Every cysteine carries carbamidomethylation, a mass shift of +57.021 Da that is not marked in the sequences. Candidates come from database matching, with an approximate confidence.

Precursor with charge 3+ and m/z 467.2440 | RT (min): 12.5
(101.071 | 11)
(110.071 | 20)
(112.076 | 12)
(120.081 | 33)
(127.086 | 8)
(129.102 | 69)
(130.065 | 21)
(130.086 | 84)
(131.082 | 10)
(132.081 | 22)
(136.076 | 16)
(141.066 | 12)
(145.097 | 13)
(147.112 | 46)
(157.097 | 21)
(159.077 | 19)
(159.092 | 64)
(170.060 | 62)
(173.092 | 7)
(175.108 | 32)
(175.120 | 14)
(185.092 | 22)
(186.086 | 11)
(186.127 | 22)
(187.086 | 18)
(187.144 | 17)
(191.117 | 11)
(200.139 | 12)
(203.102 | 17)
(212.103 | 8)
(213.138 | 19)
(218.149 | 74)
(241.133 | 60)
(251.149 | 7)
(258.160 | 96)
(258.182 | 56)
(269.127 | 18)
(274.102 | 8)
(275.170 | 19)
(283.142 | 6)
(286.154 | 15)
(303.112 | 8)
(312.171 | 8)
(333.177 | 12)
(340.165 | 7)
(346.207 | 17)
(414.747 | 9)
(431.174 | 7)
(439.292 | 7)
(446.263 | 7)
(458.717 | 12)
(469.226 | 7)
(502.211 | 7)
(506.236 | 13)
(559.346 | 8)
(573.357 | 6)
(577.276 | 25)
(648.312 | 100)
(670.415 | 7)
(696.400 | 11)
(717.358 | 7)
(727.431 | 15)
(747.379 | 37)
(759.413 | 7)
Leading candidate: TTANSTQHLIDAK [99%]
Chemical formula: C58H98N18O22
Precursor error: -0.1 ppm
Intensity explained: 30%
Bond coverage: 7 of 12
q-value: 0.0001
From protein: AAA+ ATPase domain-containing protein (CHLRE_02g107050v5, A0A2K3E2P7)
Position in protein: 2134-2146
Order taken from the database: A3-Q7
Marked peaks: {"y1": 147.112, "y2": 218.149, "y3": 333.177, "y4": 446.263, "y5": 559.346, "y6": 696.400, "b2": 203.102, "y1-H2O": 129.102, "y1-NH3": 130.086, "y2-H2O": 200.139, "b2-H2O": 185.092, "b9-NH3^2": 469.226, "a2": 175.108, "imm(Q)": 101.071, "imm(H)": 110.071}
Apparently also in the isolation window: WVAACAGAK [z=2] - y3 275.170, b2 286.154, y4 346.207, y5 506.236, y6 577.276, y7 648.312, y8 747.379

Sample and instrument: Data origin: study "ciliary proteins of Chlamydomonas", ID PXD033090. Organism: Chlamydomonas reinhardtii. Recorded for this sample: strain: 21gr (CC-1690, mt+); genotype: wild type; material: cilia. Digest: trypsin. Acquisition: HCD on Q Exactive HF.